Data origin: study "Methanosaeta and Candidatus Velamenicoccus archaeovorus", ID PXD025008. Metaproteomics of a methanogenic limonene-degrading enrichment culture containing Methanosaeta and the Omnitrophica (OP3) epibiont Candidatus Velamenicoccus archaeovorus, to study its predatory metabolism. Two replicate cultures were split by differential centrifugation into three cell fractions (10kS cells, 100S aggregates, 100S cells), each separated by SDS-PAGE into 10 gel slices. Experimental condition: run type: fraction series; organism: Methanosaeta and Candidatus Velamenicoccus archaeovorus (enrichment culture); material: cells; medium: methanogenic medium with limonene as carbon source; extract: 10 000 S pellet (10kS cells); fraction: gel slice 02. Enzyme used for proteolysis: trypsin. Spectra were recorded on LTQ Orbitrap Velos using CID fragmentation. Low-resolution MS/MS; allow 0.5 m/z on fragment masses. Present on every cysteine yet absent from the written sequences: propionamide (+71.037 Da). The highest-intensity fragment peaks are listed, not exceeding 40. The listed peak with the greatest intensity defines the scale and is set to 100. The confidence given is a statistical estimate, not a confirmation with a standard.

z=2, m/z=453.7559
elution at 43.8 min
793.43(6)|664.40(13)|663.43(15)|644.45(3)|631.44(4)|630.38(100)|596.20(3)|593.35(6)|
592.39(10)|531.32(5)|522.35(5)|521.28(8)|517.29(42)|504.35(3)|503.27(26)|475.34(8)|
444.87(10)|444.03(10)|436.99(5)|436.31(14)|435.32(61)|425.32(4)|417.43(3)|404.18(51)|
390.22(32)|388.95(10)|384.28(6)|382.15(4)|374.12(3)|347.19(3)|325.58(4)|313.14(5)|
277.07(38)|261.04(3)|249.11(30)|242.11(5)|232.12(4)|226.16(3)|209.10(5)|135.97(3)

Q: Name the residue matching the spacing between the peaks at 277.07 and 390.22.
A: Subtraction gives 113.15, which matches the residue mass of leucine or isoleucine (L/I) (113.08).

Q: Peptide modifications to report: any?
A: Modifications to report: none.

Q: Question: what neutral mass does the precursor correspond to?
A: The neutral mass is 905.497 Da, from (m/z − 1.00728) × 2.

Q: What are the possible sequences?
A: IYLLGDGR (0.99)

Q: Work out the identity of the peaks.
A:
- 135.97: Imm-Y
- 232.12: y2
- 249.11: a2
- 277.07: b2
- 347.19: y3
- 390.22: b3
- 404.18: y4
- 475.34: a4
- 503.27: b4
- 504.35: b4+i
- 517.29: y5
- 630.38: y6
- 631.44: y6+i
- 793.43: y7